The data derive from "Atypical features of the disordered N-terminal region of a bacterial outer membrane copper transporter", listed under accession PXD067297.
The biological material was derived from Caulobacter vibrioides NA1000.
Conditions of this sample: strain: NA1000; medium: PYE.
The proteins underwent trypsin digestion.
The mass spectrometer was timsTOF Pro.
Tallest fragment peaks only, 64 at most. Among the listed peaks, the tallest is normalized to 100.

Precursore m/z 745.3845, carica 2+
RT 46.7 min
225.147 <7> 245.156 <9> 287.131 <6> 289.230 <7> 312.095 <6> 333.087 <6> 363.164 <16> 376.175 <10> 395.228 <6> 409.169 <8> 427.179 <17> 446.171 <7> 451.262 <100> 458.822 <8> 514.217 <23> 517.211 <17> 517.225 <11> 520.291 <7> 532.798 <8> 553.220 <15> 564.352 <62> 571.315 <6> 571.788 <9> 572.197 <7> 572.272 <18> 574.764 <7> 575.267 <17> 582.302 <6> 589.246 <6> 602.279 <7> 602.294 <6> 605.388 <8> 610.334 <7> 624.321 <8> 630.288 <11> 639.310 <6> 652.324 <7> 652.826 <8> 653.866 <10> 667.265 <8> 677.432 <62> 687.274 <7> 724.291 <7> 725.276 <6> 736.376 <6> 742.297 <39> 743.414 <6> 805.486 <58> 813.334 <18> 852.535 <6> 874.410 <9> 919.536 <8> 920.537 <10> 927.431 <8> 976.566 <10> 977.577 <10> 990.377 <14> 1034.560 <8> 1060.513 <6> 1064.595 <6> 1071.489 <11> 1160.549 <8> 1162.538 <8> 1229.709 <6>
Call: [Gln->pyro-Glu]-QISDSGNGALIYLR - 0.99
Elemental formula: C65H104N18O22 | Calculated monoisotopic mass: 1488.7573 Da | Precursor mass error: -1.9 ppm | Cleavages seen: 8 of 13 | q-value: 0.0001 | Residues the ladder does not order: Q1-D4, Y12-R14
Ions assigned: y3 451.262 | y4 564.352 | y5 677.432 | y7 805.486 | b8 742.297 | b5 514.217 | b9 813.334 | b4 427.179 | b6-H2O 553.220 | y9+i 977.577 | y9 976.566 | y8 919.536 | y12-H2O^2 624.321 | b7-H2O 667.265 | b4-H2O 409.169 | b8-H2O 724.291 | b8-NH3 725.276 | precursor-H2O^2 736.376